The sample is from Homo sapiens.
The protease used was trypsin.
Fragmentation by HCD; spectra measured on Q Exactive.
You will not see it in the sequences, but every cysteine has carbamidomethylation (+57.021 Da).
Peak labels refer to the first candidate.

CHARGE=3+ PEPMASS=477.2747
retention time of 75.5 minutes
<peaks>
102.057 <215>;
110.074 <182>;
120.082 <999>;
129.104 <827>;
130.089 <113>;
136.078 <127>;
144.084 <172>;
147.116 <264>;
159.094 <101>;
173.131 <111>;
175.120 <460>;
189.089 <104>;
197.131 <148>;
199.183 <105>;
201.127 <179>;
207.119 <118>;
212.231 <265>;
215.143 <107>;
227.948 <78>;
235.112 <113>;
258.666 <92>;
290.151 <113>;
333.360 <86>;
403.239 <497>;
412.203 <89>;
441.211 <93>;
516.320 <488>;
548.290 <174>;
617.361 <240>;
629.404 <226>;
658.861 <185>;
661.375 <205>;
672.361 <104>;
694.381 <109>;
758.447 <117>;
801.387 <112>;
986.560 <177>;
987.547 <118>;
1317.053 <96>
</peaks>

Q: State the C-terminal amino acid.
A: Arginine, written R.

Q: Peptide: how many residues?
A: Residues: 12.

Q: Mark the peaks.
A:
- 175.120: y1 +R
- 290.151: y2 +D
- 516.320: y4 +LL
- 258.666: y4(2+)
- 629.404: y5 +L
- 758.447: y6 +E
- 986.560: y8 +DL
- 658.861: y11(2+) +SDK
- 201.127: b2 +IS
- 672.361: b6
- 173.131: a2
- 102.057: imm E

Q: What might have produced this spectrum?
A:
1. ISDKDLELLLDR | 0.99

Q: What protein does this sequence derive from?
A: Lymphoid-specific helicase (HELLS, Q9NRZ9), residues 792 to 803.

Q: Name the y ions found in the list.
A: y1, y2, y4, y5, y6, y8 and y11.

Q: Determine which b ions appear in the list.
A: b2 and b6.

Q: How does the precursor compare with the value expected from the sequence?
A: Against the calculated m/z of 477.2681, the error is +13.9 ppm.